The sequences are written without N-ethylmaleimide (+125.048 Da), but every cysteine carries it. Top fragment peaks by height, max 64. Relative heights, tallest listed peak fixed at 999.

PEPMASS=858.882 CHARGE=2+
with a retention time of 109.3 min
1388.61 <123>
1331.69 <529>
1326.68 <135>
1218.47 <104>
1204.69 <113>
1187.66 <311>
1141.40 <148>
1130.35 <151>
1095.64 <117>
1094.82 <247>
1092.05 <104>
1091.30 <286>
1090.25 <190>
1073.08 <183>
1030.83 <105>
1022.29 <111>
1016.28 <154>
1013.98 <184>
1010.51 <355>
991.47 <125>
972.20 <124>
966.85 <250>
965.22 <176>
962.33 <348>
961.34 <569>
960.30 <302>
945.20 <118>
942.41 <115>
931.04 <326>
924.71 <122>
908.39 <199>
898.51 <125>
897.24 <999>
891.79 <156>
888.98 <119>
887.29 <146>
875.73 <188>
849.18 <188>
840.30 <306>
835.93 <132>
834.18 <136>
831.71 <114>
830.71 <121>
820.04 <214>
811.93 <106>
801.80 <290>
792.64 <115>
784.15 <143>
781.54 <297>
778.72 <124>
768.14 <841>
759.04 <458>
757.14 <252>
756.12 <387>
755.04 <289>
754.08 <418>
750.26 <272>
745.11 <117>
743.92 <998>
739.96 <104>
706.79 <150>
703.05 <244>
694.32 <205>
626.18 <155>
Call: TTEDEMIGHFGLGFY, probability 99%
Formula: C78H109N17O25S; Theoretical neutral mass: 1715.7501 Da; Intensity explained: 20%; Bond coverage: 8 of 14; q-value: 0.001; Observed mass: 1715.749 Da; Termini: one end was not made by the enzyme
What each peak is:
mz,ion
703.05,y6
820.04,b7
840.30,y7
897.24,y8
1010.51,y9
1141.40,y10
1218.47,b11
1331.69,b12
1388.61,b13

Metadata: Proteins were subjected to digestion with trypsin. Instrument used: Orbitrap Fusion Lumos. Fragmentation used: CID. Low-resolution MS/MS; allow 0.5 m/z on fragment masses.